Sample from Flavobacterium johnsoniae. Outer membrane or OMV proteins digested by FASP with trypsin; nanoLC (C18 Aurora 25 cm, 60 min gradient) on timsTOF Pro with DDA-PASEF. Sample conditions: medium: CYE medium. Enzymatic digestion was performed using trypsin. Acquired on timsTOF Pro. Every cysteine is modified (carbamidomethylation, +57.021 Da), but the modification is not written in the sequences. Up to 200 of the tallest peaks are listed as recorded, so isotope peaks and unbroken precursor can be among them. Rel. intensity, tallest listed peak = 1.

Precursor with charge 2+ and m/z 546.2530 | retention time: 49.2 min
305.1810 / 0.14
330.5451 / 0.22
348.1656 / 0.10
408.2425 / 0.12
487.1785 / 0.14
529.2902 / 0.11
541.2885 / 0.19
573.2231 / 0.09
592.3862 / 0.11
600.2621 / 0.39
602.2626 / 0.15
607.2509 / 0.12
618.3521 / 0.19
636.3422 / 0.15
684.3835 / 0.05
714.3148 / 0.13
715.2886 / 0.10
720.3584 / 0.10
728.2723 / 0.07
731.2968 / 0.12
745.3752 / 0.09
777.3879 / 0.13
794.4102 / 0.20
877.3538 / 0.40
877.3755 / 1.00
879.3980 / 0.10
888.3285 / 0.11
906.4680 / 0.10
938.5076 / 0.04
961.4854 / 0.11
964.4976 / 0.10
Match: TIYNMMYR - 90%
Mods: none
Bonds covered: 3 of 7
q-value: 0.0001
Order not fixed by the main ion series: T1-I2, M5-R8
Ion assignments: 877.3755 is y6; 600.2621 is y4; 714.3148 is y5